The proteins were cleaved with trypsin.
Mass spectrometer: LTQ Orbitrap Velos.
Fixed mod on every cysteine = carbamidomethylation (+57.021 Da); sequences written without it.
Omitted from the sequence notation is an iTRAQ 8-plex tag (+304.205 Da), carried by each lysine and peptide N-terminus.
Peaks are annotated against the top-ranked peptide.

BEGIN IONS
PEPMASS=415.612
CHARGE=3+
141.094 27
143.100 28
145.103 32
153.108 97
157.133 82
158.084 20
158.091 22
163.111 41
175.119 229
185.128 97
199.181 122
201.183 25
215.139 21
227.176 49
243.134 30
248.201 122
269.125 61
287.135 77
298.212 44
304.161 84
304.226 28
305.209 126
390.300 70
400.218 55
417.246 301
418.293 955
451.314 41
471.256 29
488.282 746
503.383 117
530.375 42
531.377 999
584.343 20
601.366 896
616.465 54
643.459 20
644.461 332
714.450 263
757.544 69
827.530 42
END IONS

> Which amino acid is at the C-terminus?
It is arginine (R).

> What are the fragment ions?
175.119 is y1 +R, 304.161 is y2 +E, 417.246 is y3 +L, 488.282 is y4 +A, 601.366 is y5 +L, 714.450 is y6 +I, 827.530 is y7 +L, 418.293 is b1 +L, 531.377 is b2 +L, 644.461 is b3 +I, 757.544 is b4 +L, 158.091 is y1-NH3, 287.135 is y2-NH3, 400.218 is y3-NH3, 471.256 is y4-NH3, 584.343 is y5-NH3, 390.300 is a1, 503.383 is a2, 616.465 is a3, 157.133 is int(LA-CO), 185.128 is int(LA), 199.181 is int(LI-CO), 215.139 is int(LE-CO), 227.176 is int(LI), 243.134 is int(LE), 298.212 is int(ILA)

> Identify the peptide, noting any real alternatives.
{"LLILALER": "99%"}